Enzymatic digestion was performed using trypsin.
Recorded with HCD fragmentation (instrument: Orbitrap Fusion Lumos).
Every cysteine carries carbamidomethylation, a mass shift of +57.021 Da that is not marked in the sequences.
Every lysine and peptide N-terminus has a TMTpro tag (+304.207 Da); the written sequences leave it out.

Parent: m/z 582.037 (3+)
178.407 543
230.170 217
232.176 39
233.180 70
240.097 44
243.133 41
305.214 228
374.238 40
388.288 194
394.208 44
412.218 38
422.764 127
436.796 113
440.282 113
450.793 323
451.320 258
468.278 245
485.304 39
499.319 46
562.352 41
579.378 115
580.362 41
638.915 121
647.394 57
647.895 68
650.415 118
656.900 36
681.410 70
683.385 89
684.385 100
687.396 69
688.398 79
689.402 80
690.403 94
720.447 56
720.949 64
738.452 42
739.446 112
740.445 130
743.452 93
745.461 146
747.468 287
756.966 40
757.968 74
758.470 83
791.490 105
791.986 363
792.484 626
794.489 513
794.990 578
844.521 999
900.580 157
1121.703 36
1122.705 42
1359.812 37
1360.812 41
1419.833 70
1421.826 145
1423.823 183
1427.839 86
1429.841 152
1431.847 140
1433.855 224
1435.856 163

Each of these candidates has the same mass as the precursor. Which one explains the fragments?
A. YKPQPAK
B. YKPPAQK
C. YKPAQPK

B

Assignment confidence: very strong, 99%
Fragment matches:
305.214: whole tag
374.238: y4(2+)
394.208: internal PPAQ
422.764: y5(2+)
440.282: a1
450.793: b2(2+)
451.320: y1
468.278: b1
499.319: b3(2+)
562.352: y2-NH3
579.378: y2
638.915: y6(2+)
647.394: b6(2+)
647.895: b6(2+) iso1
650.415: y3
747.468: y4
844.521: y5
900.580: b2